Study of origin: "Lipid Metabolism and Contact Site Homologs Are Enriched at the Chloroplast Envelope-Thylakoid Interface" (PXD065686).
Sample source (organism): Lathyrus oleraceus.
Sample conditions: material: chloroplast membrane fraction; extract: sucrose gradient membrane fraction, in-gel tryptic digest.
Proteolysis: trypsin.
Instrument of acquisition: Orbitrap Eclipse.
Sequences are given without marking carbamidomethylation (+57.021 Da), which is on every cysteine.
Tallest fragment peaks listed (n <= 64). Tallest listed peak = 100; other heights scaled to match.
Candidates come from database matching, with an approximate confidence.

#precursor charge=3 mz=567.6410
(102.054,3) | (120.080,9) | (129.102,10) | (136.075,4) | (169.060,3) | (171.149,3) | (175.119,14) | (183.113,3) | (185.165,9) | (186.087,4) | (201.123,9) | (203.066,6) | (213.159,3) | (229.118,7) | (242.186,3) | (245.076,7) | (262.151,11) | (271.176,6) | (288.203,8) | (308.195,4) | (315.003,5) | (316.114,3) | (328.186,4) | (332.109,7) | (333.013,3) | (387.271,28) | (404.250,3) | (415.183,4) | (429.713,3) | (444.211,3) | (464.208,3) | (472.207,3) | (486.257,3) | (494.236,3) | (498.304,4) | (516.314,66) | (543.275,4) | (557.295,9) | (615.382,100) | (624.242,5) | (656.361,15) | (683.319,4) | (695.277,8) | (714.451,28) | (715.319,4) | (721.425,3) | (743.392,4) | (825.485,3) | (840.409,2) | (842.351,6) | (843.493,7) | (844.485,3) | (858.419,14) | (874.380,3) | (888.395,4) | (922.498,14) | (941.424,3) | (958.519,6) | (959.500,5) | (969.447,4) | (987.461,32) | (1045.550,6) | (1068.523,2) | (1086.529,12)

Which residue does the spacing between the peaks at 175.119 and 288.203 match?
The difference is 113.084, which corresponds to leucine or isoleucine (L/I), residue mass 113.084.

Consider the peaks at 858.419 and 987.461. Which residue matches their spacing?
The gap comes to 129.042. The residue that fits is glutamate (E), residue mass 129.043.

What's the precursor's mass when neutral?
First m/z − 1.00728, then × 3: 1699.901 Da.

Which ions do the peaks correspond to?
immonium E (102.054) | y1 (175.119) | int. VI-28 (185.165) | int. EV-28 (201.123) | int. SD (203.066) | int. VI (213.159) | int. EV (229.118) | b2 (242.186) | int. ED (245.076) | y2-17 (271.176) | y2 (288.203) | y5^2 (308.195) | int. EDA (316.114) | int. EVV (328.186) | int. SDE (332.109) | y3 (387.271) | int. EDAV (415.183) | b8^2 (429.713) | int. KEDA (444.211) | b4 (486.257) | b9^2 (494.236) | y4-18 (498.304) | y4 (516.314) | b5 (557.295) | y5 (615.382) | b6 (656.361) | y6 (714.451) | b7 (743.392) | y7-18 (825.485) | b8-18 (840.409) | y7 (843.493) | b8 (858.419) | y8 (958.519) | b9-18 (969.447) | b9 (987.461) | y9 (1045.550) | b10-18 (1068.523) | b10 (1086.529)

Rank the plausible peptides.
LKEDAVSDEVVEVIR
Confidence in the match: fairly confident
Other possibilities: none

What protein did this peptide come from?
Stress-response A/B barrel domain-containing protein (KIW84_040625, A0A9D4X7K7, Pisum sativum), residues 167 to 181.

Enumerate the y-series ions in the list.
y1, y2, y3, y4, y5, y6, y7, y8 and y9.